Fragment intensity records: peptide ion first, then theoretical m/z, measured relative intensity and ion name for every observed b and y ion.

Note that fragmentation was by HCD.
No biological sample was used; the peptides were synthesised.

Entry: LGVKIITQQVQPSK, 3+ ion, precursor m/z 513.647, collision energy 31
147.113 -- 150 = y(1); 171.113 -- 130 = b(2); 234.145 -- 100 = y(2); 270.181 -- 50 = b(3); 279.666 -- 10 = y(5) 2+; 312.726 -- 10 = b(6) 2+
331.198 -- 999 = y(3); 343.695 -- 20 = y(6) 2+; 363.250 -- 60 = b(7) 2+; 398.276 -- 200 = b(4); 407.725 -- 20 = y(7) 2+; 427.279 -- 90 = b(8) 2+
458.248 -- 20 = y(8) 2+; 459.256 -- 160 = y(4); 491.308 -- 80 = b(9) 2+; 511.360 -- 290 = b(5); 540.842 -- 10 = b(10) 2+; 558.325 -- 400 = y(5)
624.444 -- 330 = b(6); 635.380 -- 110 = y(11) 2+; 684.914 -- 50 = y(12) 2+; 686.383 -- 380 = y(6); 696.914 -- 20 = b(13) 2+; 713.425 -- 200 = y(13) 2+
725.492 -- 190 = b(7); 814.442 -- 110 = y(7); 853.551 -- 120 = b(8); 915.489 -- 90 = y(8); 981.609 -- 70 = b(9); 1028.573 -- 70 = y(9)
1080.678 -- 20 = b(10); 1141.658 -- 40 = y(10)

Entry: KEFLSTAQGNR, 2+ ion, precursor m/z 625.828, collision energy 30
175.119 -- 80 = y(1); 258.145 -- 130 = b(2); 346.183 -- 80 = y(3); 405.213 -- 120 = b(3); 474.242 -- 90 = y(4); 518.297 -- 140 = b(4)
545.279 -- 150 = y(5); 605.329 -- 50 = b(5); 646.327 -- 260 = y(6); 706.377 -- 20 = b(6); 733.359 -- 899 = y(7); 777.414 -- 40 = b(7)
846.443 -- 440 = y(8); 905.473 -- 40 = b(8); 993.511 -- 999 = y(9); 1122.554 -- 519 = y(10)

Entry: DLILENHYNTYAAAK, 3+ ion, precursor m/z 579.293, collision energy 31
147.113 -- 170 = y(1); 218.150 -- 200 = y(2); 229.118 -- 609 = b(2); 289.187 -- 130 = y(3); 342.202 -- 120 = b(3); 360.224 -- 100 = y(4)
519.754 -- 160 = y(9) 2+; 523.287 -- 40 = y(5); 576.775 -- 250 = y(10) 2+; 624.335 -- 40 = y(6); 641.297 -- 290 = y(11) 2+; 688.828 -- 40 = b(11) 2+
697.839 -- 999 = y(12) 2+; 738.378 -- 150 = y(7); 754.381 -- 629 = y(13) 2+; 901.441 -- 230 = y(8); 1038.500 -- 80 = y(9); 1152.543 -- 40 = y(10)
1281.586 -- 40 = y(11)

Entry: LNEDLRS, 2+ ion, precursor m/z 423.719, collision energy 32
106.050 -- 120 = y(1); 228.134 -- 120 = b(2); 262.151 -- 100 = y(2); 375.235 -- 999 = y(3); 490.262 -- 280 = y(4); 619.305 -- 509 = y(5)
733.348 -- 839 = y(6)

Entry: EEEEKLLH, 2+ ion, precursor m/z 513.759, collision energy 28
156.077 -- 999 = y(1); 259.092 -- 220 = b(2); 269.161 -- 170 = y(2); 320.195 -- 40 = y(5) 2+; 382.245 -- 150 = y(3); 384.716 -- 70 = y(6) 2+
388.135 -- 30 = b(3); 449.237 -- 140 = y(7) 2+; 510.340 -- 200 = y(4); 517.178 -- 30 = b(4); 639.382 -- 200 = y(5); 645.273 -- 30 = b(5)
758.357 -- 110 = b(6); 768.425 -- 400 = y(6); 871.441 -- 200 = b(7); 897.468 -- 40 = y(7)

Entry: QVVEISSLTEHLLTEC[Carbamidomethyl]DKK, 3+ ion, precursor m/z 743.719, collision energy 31
147.113 -- 160 = y(1); 228.134 -- 420 = b(2); 275.208 -- 380 = y(2); 327.203 -- 100 = b(3); 390.235 -- 40 = y(3); 456.245 -- 70 = b(4)
550.265 -- 130 = y(4); 572.295 -- 110 = y(9) 2+; 636.816 -- 60 = y(10) 2+; 679.308 -- 80 = y(5); 687.340 -- 130 = y(11) 2+; 743.882 -- 460 = y(12) 2+
780.356 -- 250 = y(6); 787.398 -- 260 = y(13) 2+; 830.914 -- 999 = y(14) 2+; 887.456 -- 509 = y(15) 2+; 893.440 -- 360 = y(7); 951.977 -- 450 = y(16) 2+
1001.512 -- 619 = y(17) 2+; 1006.524 -- 190 = y(8); 1051.046 -- 20 = y(18) 2+; 1143.583 -- 160 = y(9); 1272.625 -- 50 = y(10); 1373.673 -- 80 = y(11)

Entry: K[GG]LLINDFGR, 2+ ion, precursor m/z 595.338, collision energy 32
175.119 -- 50 = y(1); 232.140 -- 30 = y(2); 356.229 -- 130 = b(2); 379.209 -- 220 = y(3); 469.313 -- 190 = b(3); 494.236 -- 50 = y(4)
582.397 -- 50 = b(4); 608.279 -- 260 = y(5); 721.363 -- 420 = y(6); 811.467 -- 20 = b(6); 834.447 -- 999 = y(7); 947.531 -- 250 = y(8)

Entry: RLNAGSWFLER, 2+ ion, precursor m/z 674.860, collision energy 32
175.119 -- 999 = y(1); 270.192 -- 50 = b(2); 304.162 -- 60 = y(2); 393.206 -- 30 = b(7) 2+; 417.246 -- 50 = y(3); 512.294 -- 40 = b(5)
564.314 -- 60 = y(4); 599.326 -- 100 = b(6); 750.393 -- 60 = y(5); 785.405 -- 340 = b(7); 837.425 -- 50 = y(6); 894.447 -- 130 = y(7)
932.474 -- 400 = b(8); 965.484 -- 120 = y(8); 1045.558 -- 210 = b(9); 1079.527 -- 220 = y(9); 1174.600 -- 500 = b(10); 1192.611 -- 340 = y(10)

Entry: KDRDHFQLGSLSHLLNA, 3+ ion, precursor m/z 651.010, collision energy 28
204.098 -- 457 = y(2); 244.129 -- 57 = b(2); 317.182 -- 257 = y(3); 326.662 -- 57 = b(5) 2+; 400.196 -- 400 = b(6) 2+; 430.266 -- 57 = y(4)
464.225 -- 999 = b(7) 2+; 515.257 -- 214 = b(4); 520.767 -- 856 = b(8) 2+; 549.278 -- 214 = b(9) 2+; 567.325 -- 114 = y(5); 576.822 -- 29 = y(11) 2+
592.794 -- 128 = b(10) 2+; 649.336 -- 143 = b(11) 2+; 652.316 -- 271 = b(5); 654.357 -- 100 = y(6); 692.852 -- 656 = b(12) 2+; 718.886 -- 86 = y(13) 2+
761.381 -- 999 = b(13) 2+; 767.441 -- 43 = y(7); 776.399 -- 29 = y(14) 2+; 799.385 -- 114 = b(6); 817.924 -- 784 = b(14) 2+; 854.473 -- 128 = y(8)
874.466 -- 585 = b(15) 2+; 911.495 -- 371 = y(9); 911.963 -- 29 = y(16) 2+; 927.443 -- 57 = b(7); 931.487 -- 57 = b(16) 2+; 1024.579 -- 228 = y(10)

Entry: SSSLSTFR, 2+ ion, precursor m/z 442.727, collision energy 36
175.071 -- 190 = b(2); 175.119 -- 280 = y(1); 262.103 -- 30 = b(3); 322.187 -- 110 = y(2); 423.235 -- 160 = y(3); 510.267 -- 999 = y(4)
623.351 -- 340 = y(5); 710.383 -- 589 = y(6); 797.415 -- 70 = y(7)